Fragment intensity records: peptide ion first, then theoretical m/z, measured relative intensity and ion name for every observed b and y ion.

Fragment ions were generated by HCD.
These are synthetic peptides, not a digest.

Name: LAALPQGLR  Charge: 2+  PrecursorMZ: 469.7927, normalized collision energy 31
175.119 <3> y1 / 185.128 <36> b2 / 256.166 <46> b3 / 285.672 <15> y5²⁺ / 288.203 <1> y2 / 342.214 <2> y6²⁺ /
345.224 <3> y3 / 369.250 <2> b4 / 413.251 <1> y8²⁺ / 473.283 <3> y4 / 570.336 <100> y5 / 683.420 <12> y6 /
754.457 <42> y7 / 825.494 <15> y8

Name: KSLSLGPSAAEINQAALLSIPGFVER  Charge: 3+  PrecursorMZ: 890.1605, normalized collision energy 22
175.119 <1> y1 / 216.134 <1> b2 / 304.162 <3> y2 / 304.164 <3> y5²⁺ / 329.218 <1> b3 / 352.690 <2> y6²⁺ /
403.230 <3> y3 / 409.232 <1> y7²⁺ / 416.250 <2> b4 / 456.761 <1> b10²⁺ / 509.290 <1> y9²⁺ / 521.282 <1> b11²⁺ /
529.334 <5> b5 / 550.298 <1> y4 / 565.832 <1> y10²⁺ / 577.824 <1> b12²⁺ / 586.356 <2> b6 / 601.351 <1> y11²⁺ /
607.320 <2> y5 / 634.846 <2> b13²⁺ / 636.869 <1> y12²⁺ / 698.875 <8> b14²⁺ / 700.898 <1> y13²⁺ / 704.373 <100> y6 /
734.394 <14> b15²⁺ / 757.920 <1> y14²⁺ / 769.912 <21> b16²⁺ / 814.462 <1> y15²⁺ / 817.457 <25> y7 / 826.454 <22> b17²⁺ /
841.478 <1> b9 / 882.996 <14> b18²⁺ / 904.489 <31> y8 / 912.515 <1> b10 / 914.502 <1> y17²⁺ / 926.512 <7> b19²⁺ /
983.054 <2> b20²⁺ / 1017.573 <13> y9 / 1031.581 <1> b21²⁺ / 1041.557 <1> b11 / 1042.063 <1> y20²⁺ / 1070.573 <1> y21²⁺ /
1130.657 <5> y10 / 1133.626 <1> b23²⁺ / 1154.642 <1> b12 / 1183.160 <1> b24²⁺ / 1201.694 <4> y11 / 1268.684 <1> b13 /
1272.731 <1> y12 / 1396.743 <1> b14 / 1467.780 <1> b15

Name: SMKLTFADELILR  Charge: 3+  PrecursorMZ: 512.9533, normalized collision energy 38
175.119 <57> y1 / 201.147 <1> y3²⁺ / 219.080 <5> b2 / 257.689 <1> y4²⁺ / 288.203 <54> y2 / 347.175 <6> b3 /
390.210 <1> b7²⁺ / 401.287 <100> y3 / 460.259 <13> b4 / 514.371 <85> y4 / 561.307 <19> b5 / 643.414 <54> y5 /
708.375 <17> b6 / 758.441 <65> y6 / 779.412 <3> b7 / 829.478 <21> y7 / 894.439 <7> b8 / 976.546 <3> y8 /
1023.482 <4> b9 / 1077.594 <4> y9 / 1190.678 <1> y10